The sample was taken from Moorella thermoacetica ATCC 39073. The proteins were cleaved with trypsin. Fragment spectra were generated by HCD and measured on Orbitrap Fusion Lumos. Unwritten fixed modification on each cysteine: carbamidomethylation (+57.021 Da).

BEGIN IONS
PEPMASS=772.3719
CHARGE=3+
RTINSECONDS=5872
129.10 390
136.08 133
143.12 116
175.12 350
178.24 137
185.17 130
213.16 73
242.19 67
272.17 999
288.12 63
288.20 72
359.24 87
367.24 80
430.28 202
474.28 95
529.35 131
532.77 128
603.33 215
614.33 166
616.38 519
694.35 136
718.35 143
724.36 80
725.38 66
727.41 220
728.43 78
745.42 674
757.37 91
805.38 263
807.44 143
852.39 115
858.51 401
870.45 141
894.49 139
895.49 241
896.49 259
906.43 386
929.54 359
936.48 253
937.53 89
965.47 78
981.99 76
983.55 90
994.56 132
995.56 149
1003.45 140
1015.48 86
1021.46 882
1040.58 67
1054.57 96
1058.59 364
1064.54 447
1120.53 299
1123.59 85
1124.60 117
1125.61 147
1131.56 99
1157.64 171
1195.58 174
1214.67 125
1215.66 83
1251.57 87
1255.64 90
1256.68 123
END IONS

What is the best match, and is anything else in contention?
VLTNHELEQMVDTSDEWIR
Probability: 99%

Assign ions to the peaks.
y1 at 175.12; a2 at 185.17; b2 at 213.16; y2 at 288.20; y3 at 474.28; b9 2+ at 532.77; y4 at 603.33; b6 at 694.35; y5 at 718.35; y6 at 805.38; b7 at 807.44; y7 at 906.43; b8 at 936.48; y8-H2O at 1003.45; y8 at 1021.46; b9 at 1064.54; y9 at 1120.53; b10 at 1195.58; y10 at 1251.57

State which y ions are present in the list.
y1, y2, y3, y4, y5, y6, y7, y8, y9 and y10.

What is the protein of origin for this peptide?
Beta-ketoacyl-[acyl-carrier-protein] synthase III (fabH, Q2RJX8), residues 21 to 39 (not unique: other genes encoding it, 1).

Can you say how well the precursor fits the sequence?
The error is +1.7 ppm relative to the theoretical m/z of 772.3706.